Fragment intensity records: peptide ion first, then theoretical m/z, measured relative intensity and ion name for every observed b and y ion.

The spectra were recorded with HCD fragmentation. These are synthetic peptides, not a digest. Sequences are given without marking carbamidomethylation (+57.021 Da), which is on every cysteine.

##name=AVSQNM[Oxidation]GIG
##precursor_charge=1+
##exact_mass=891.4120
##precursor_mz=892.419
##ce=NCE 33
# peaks
171.113 : 61.0 [b2]
258.145 : 15.0 [b3]
386.203 : 16.0 [b4]
393.180 : 42.0 [y4]
500.246 : 53.0 [b5]
507.223 : 69.0 [y5]
635.282 : 16.0 [y6]
647.282 : 100.0 [b6]
704.303 : 37.0 [b7]
722.314 : 18.0 [y7]
817.387 : 13.0 [b8]
//

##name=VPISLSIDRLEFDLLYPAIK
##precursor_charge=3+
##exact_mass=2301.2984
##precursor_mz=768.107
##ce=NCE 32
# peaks
147.113 : 15.0 [y1]
197.128 : 44.0 [b2]
260.197 : 17.0 [y2]
310.213 : 7.0 [b3]
331.234 : 3.0 [y3]
397.245 : 7.0 [b4]
428.287 : 89.0 [y4]
491.290 : 1.0 [b9++]
510.329 : 2.0 [b5]
591.350 : 20.0 [y5]
612.353 : 2.0 [b11++]
704.434 : 7.0 [y6]
739.424 : 9.0 [y12++]
743.401 : 9.0 [b13++]
796.938 : 4.0 [y13++]
799.943 : 5.0 [b14++]
817.518 : 9.0 [y7]
853.480 : 9.0 [y14++]
856.485 : 2.0 [b15++]
896.996 : 32.0 [y15++]
932.545 : 3.0 [y8]
953.538 : 16.0 [y16++]
997.054 : 100.0 [y17++]
1053.596 : 34.0 [y18++]
1079.614 : 4.0 [y9]
1102.122 : 10.0 [y19++]
1208.656 : 1.0 [y10]
1485.795 : 1.0 [b13]
//

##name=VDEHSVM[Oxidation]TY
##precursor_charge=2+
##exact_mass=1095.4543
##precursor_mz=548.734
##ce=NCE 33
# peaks
182.081 : 100.0 [y1]
215.103 : 20.0 [b2]
283.129 : 71.0 [y2]
284.622 : 2.0 [b5++]
334.156 : 6.0 [b6++]
344.145 : 3.0 [b3]
407.674 : 9.0 [b7++]
430.164 : 6.0 [y3]
458.197 : 16.0 [b8++]
481.204 : 29.0 [b4]
568.236 : 59.0 [b5]
667.305 : 56.0 [b6]
753.324 : 2.0 [y6]
814.340 : 56.0 [b7]
882.366 : 2.0 [y7]
915.388 : 20.0 [b8]
//

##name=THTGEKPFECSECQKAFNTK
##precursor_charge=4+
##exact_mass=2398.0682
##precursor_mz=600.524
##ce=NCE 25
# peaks
147.113 : 2.4 [y1]
239.114 : 38.1 [b2]
340.162 : 4.8 [b3]
449.725 : 2.4 [b8++]
498.750 : 4.8 [y8++]
509.272 : 2.4 [y4]
526.226 : 2.4 [b5]
580.309 : 4.8 [y5]
582.592 : 11.9 [y14+++]
625.291 : 4.8 [y15+++]
654.321 : 4.8 [b6]
686.803 : 4.8 [y11++]
687.312 : 21.4 [y17+++]
702.298 : 4.8 [b12++]
708.404 : 2.4 [y6]
720.994 : 100.0 [y18+++]
751.324 : 4.8 [y12++]
846.343 : 2.4 [b14++]
873.385 : 9.5 [y14++]
//

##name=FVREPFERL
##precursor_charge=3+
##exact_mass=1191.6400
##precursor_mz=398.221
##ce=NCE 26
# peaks
132.102 : 1.0 [y1]
247.144 : 3.0 [b2]
266.648 : 7.0 [b4++]
288.203 : 5.0 [y2]
315.174 : 6.0 [b5++]
331.187 : 6.0 [y5++]
403.245 : 3.0 [b3]
417.246 : 27.0 [y3]
473.759 : 67.0 [y7++]
523.293 : 100.0 [y8++]
531.280 : 1.0 [b8++]
532.288 : 17.0 [b4]
564.314 : 17.0 [y4]
629.341 : 6.0 [b5]
661.367 : 10.0 [y5]
790.409 : 2.0 [y6]
//

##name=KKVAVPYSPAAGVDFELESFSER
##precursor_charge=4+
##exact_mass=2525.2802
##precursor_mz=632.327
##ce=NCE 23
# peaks
129.102 : 2.0 [b2++]
175.119 : 4.0 [y1]
269.635 : 3.0 [y4++]
304.162 : 6.0 [y2]
312.216 : 2.0 [b6++]
313.151 : 5.0 [y5++]
377.672 : 3.0 [y6++]
391.194 : 24.0 [y3]
393.747 : 3.0 [b7++]
423.584 : 1.0 [b13+++]
434.214 : 13.0 [y7++]
437.263 : 13.0 [b8++]
461.926 : 2.0 [b14+++]
498.735 : 1.0 [y8++]
510.949 : 1.0 [b15+++]
521.308 : 4.0 [b10++]
526.371 : 12.0 [b5]
538.262 : 26.0 [y4]
553.963 : 6.0 [b16+++]
556.827 : 7.0 [b11++]
572.269 : 2.0 [y9++]
585.338 : 8.0 [b12++]
591.658 : 3.0 [b17+++]
625.294 : 68.0 [y5]
634.672 : 3.0 [b18+++]
634.872 : 10.0 [b13++]
663.682 : 2.0 [b19+++]
692.385 : 46.0 [b14++]
754.337 : 53.0 [y6]
765.919 : 35.0 [b15++]
786.487 : 4.0 [b7]
827.391 : 8.0 [y15++]
830.441 : 100.0 [b16++]
867.421 : 26.0 [y7]
870.907 : 1.0 [y16++]
873.519 : 10.0 [b8]
886.983 : 31.0 [b17++]
951.504 : 10.0 [b18++]
995.020 : 3.0 [b19++]
996.463 : 4.0 [y8]
//